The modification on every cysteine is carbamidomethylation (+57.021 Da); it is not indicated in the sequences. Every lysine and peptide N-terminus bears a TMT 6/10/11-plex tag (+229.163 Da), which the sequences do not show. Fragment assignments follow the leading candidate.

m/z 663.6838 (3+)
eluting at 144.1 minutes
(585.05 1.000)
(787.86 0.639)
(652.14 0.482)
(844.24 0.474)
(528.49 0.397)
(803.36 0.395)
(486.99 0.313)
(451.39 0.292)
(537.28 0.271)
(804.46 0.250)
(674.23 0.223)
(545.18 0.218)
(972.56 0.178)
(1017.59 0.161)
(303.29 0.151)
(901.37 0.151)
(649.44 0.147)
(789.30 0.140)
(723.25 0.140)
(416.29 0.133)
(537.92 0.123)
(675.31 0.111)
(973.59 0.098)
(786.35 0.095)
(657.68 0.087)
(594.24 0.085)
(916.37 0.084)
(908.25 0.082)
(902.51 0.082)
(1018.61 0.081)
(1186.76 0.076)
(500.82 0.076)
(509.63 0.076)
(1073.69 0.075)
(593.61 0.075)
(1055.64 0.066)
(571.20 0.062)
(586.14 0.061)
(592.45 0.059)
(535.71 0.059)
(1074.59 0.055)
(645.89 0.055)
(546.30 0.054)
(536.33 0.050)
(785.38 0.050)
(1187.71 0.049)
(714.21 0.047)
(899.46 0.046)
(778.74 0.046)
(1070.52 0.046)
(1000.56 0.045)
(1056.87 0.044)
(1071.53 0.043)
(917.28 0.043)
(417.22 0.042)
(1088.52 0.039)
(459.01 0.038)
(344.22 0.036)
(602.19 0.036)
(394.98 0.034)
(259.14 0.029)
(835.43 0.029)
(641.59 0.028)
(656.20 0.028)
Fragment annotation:
  303.29 y2
  416.29 y3
  674.23 y5
  803.36 y6
  916.37 y7
  459.01 y7²⁺
  1017.59 y8
  1088.52 y9
  901.37 b6
  451.39 b6²⁺
  972.56 b7
  486.99 b7²⁺
  1073.69 b8
  537.28 b8²⁺
  1186.76 b9
  594.24 b9²⁺
  787.86 b12²⁺
  844.24 b13²⁺
  908.25 b14²⁺
  785.38 y6-H2O
  786.35 y6-NH3
  1070.52 y9-H2O
  528.49 b8-H2O²⁺
  585.05 b9-H2O²⁺
  649.44 b10-H2O²⁺
  545.18 y4 or b3
  723.25 y12²⁺ or b11²⁺
  657.68 p-H2O³⁺
  417.22 y3 13C
  675.31 y5 13C
  804.46 y6 13C
  902.51 b6 13C
  917.28 y7 13C
  973.59 b7 13C
  1018.61 y8 13C
  1074.59 b8 13C
  1187.71 b9 13C
Suggested sequence: SLDDQLATLEEELQR (0.99)
Modified residues: only the fixed ones
Molecular formula: C81[13C]4H142N21[15N]O32
Matched intensity: 78%
Bonds covered: 8 of 14
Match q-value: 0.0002
Protein match: Microtubule-associated protein (PAPYR_7982, A0ABQ8UH79)
Residues: 257-271
Protein's organism: Paratrimastix pyriformis

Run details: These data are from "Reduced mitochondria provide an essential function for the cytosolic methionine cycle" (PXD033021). Organism of origin: Paratrimastix pyriformis. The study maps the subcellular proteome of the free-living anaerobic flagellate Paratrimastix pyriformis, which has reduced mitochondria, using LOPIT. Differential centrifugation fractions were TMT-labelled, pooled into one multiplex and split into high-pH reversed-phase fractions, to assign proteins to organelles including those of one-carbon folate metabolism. Recorded for this sample: material: cells; tmt channels: differential centrifugation subcellular fractions (LOPIT). Protease: trypsin. MS2 spectra: CID, acquired on Orbitrap Fusion. Fragment m/z values are accurate only to about 0.5.